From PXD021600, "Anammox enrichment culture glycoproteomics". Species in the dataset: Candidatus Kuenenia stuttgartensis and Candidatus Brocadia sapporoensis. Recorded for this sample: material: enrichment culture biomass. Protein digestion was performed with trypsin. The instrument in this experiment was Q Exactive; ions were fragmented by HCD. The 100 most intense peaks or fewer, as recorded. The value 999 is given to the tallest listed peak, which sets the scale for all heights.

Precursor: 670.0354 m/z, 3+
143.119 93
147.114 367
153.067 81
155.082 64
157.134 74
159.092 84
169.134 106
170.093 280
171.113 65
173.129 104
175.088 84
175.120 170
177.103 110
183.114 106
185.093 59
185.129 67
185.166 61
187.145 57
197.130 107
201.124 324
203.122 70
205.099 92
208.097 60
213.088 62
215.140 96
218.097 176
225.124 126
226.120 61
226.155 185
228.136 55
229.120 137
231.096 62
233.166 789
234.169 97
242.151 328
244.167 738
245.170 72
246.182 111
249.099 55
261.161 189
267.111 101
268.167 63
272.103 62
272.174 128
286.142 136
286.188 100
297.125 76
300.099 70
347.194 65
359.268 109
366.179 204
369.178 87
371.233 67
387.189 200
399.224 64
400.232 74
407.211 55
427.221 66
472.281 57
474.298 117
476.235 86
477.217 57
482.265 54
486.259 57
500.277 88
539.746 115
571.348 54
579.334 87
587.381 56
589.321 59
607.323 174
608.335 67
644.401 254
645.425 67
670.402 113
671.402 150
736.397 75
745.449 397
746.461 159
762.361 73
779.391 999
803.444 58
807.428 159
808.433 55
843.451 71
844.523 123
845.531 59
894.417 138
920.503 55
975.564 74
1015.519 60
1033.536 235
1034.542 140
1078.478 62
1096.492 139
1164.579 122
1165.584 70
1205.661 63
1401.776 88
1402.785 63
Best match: LQVEHPVTEMVTGIDLVK [secure, 99%]
PTMs: none | Chemical formula: C89H150N22O28S | Calculated mass: 2007.0711 Da | Error: +6.6 ppm | Intensity explained: 30% | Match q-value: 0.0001 | Order not shown by the fragments: L1-Q2, V3-H5, P6-V7, T8-E9
Peak identities:
147.114 → y1
225.124 → b2-NH3
242.151 → b2
246.182 → y2
286.142 → int GID
359.268 → y3
366.179 → int VEH
371.233 → int VTGI
387.189 → int TGID
399.224 → int GIDL
427.221 → int PVTE
474.298 → y4
587.381 → y5
607.323 → b5
644.401 → y6
745.449 → y7
803.444 → b7
844.523 → y8
845.531 → y8 isotope
975.564 → y9
1015.519 → b9-H2O
1033.536 → b9
1034.542 → b9 isotope
1164.579 → b10
1165.584 → b10 isotope
1205.661 → y11
1401.776 → y13
1402.785 → y13 isotope